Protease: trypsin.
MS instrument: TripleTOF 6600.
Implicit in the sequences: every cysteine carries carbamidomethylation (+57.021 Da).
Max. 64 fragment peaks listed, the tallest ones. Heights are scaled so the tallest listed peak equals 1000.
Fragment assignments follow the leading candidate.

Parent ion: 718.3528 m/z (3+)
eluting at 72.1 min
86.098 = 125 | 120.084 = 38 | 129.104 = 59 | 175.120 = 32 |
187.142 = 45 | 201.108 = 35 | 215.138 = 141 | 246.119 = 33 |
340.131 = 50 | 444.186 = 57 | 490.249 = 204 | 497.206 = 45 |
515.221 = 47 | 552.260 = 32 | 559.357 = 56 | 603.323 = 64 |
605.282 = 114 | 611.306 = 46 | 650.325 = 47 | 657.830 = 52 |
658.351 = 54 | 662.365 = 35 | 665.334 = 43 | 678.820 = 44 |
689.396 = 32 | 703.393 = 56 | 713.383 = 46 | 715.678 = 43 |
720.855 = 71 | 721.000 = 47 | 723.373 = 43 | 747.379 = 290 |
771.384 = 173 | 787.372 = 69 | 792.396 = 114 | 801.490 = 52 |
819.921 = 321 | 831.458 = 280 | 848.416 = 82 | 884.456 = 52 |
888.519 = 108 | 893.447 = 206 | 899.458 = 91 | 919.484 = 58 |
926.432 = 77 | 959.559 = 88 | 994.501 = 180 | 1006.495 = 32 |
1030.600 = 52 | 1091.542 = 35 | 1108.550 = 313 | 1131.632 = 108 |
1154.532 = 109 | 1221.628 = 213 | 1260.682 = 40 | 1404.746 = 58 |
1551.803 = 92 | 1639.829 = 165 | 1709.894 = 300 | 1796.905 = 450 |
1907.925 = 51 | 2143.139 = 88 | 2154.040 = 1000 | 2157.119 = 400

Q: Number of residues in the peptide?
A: Number of residues: 22.

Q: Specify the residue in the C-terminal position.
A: Arginine, i.e. R.

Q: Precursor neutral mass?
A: 2152.037 Da; that is (m/z − 1.00728) times 3.

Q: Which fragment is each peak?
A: 175.120 -> y1 +R; 605.282 -> y5; 831.458 -> y7 +LI; 959.559 -> y8 +K; 1030.600 -> y9 +A; 1131.632 -> y10 +T; 1260.682 -> y11 +E; 1404.746 -> y13 +SG; 1551.803 -> y14 +F; 819.921 -> y15++ +S; 1709.894 -> y16 +A; 1796.905 -> y17 +S; 444.186 -> b6; 515.221 -> b7 +A; 1907.925 -> y18-NH3; 340.131 -> b5-NH3; 497.206 -> b7-H2O; 86.098 -> immonium L/I

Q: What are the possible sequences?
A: GGGGQSASFSGETAKLIDSEVR (confidence 85%); else GGGGQGTSFSGETAKLIDSEVR (confidence 10%)
More than one peptide fits the precursor and some of the fragments.